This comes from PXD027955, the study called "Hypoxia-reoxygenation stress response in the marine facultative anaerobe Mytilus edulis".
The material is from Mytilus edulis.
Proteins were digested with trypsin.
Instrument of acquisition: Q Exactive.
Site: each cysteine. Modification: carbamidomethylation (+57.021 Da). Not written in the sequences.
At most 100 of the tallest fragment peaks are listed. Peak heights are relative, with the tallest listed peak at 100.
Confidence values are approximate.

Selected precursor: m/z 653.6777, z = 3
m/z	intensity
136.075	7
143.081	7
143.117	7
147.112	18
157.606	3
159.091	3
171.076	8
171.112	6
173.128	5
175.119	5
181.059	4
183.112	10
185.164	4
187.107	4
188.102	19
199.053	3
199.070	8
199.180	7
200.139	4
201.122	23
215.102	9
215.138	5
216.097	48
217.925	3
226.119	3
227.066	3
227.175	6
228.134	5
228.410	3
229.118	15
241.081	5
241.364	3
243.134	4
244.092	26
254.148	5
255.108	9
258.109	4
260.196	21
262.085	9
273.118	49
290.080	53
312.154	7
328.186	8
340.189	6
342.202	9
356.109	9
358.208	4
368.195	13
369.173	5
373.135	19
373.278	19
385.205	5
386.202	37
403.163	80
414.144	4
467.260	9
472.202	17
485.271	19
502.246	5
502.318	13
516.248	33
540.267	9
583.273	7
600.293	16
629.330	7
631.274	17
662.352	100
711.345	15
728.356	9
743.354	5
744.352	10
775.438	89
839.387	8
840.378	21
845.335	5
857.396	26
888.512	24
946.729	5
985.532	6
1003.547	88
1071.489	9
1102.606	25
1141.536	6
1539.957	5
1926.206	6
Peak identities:
ion	m/z
int(GL-CO)	143.117
y1	147.112
int(GL)	171.112
int(VD-CO)	187.107
a2	188.102
b2-NH3	199.070
int(LI-CO)	199.180
int(EV-CO)	201.122
int(VD)	215.102
int(EI-CO)	215.138
b2	216.097
int(LI)	227.175
int(EV)	229.118
int(EI)	243.134
int(DQ)	244.092
b3-H2O	255.108
int(QE)	258.109
y2	260.196
int(CE-CO)	262.085
b3	273.118
int(CE)	290.080
int(LVD)	328.186
int(DLI)	342.202
a4	358.208
b4-H2O	368.195
b4-NH3	369.173
int(DQE)	373.135
y3	373.278
int(GLVD)	385.205
b4	386.202
int(ICE)	403.163
b5-H2O	467.260
int(VDQE)	472.202
b5	485.271
y4	502.318
int(LICE)	516.248
b6-NH3	583.273
b6	600.293
y5	662.352
b7	728.356
y6	775.438
b8-H2O	839.387
b8-NH3	840.378
b8	857.396
y7	888.512
y8-H2O	985.532
y8	1003.547
b10	1071.489
y9	1102.606
ID: NTGLVDQEVDLICEILK (prob. 0.99)
Modified residues: only the fixed ones; Formula: C84H143N21O30S; Share of listed intensity explained: 83%; Cleavages seen: 15 of 16; From protein: Synembryn-A (MEDL_45768, A0A8S3TNJ0); Residues: 216-232; Protein's organism: Mytilus edulis; Neutral mass: 1958.011 Da; Residues whose order the peaks leave open: N1-T2